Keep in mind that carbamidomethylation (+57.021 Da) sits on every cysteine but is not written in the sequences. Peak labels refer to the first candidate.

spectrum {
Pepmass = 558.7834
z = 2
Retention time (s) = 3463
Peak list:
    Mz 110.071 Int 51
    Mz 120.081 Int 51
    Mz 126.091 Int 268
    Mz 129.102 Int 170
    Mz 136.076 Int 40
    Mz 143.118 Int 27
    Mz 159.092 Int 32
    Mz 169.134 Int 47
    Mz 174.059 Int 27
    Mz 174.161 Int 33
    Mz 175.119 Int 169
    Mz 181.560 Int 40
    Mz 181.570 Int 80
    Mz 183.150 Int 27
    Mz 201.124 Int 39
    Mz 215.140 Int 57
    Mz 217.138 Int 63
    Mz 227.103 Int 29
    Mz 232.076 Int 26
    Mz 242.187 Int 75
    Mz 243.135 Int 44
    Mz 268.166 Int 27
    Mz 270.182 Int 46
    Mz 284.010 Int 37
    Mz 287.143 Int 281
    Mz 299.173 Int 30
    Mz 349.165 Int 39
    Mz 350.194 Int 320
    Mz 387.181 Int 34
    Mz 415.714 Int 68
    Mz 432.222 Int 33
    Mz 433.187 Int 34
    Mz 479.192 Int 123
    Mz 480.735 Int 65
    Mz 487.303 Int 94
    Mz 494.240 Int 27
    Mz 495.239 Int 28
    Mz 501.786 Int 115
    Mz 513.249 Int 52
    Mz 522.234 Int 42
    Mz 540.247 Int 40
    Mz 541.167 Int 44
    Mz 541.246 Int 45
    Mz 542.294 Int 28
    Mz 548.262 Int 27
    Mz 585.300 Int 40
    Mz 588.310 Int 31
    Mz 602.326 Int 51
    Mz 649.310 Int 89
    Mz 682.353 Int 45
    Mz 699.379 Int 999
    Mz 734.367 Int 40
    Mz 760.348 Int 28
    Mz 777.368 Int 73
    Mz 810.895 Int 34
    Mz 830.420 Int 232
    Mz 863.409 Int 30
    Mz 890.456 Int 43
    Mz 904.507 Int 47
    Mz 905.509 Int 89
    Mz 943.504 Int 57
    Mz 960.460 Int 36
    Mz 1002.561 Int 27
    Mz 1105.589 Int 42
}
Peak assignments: 175.119 [y1 +R], 432.222 [y3 +QE], 602.326 [y4 +K(ac)], 699.379 [y5 +P], 350.194 [y5^2+], 830.420 [y6 +M], 415.714 [y6^2+], 943.504 [y7 +L], 174.059 [b1 +(ac)-M], 287.143 [b2 +L], 585.300 [y4-NH3], 682.353 [y5-NH3], 268.166 [internal PK(ac)], 299.173 [internal K(ac)Q], 126.091 [imm(K(ac)-NH3)], 143.118 [imm(K(ac))]
Leading candidate: (ac)-MLMPK(ac)QER
Probability correct: 99%
Mods: acetylation on the N-terminus and acetylation on K5
Elemental formula: C47H81N13O14S2
Mass error: +4.9 ppm
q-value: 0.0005
Species: Saccharomyces cerevisiae
Residues the ladder does not order: Q6-E7

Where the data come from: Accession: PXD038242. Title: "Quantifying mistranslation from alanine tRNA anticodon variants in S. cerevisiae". In terms of species, the sample is from Saccharomyces cerevisiae. Bead-beating lysis, reduction/alkylation, LysC digestion (or Sulfo-NHS acetylation plus trypsin for Lys variants), C18 stage-tip desalting; C18 nanoLC 95-min gradient, Orbitrap Eclipse data-dependent HCD MS/MS. Experimental condition: material: cells; medium: medium lacking leucine and uracil. Protease for the digest: trypsin. Acquisition details: instrument Orbitrap Eclipse, fragmentation HCD.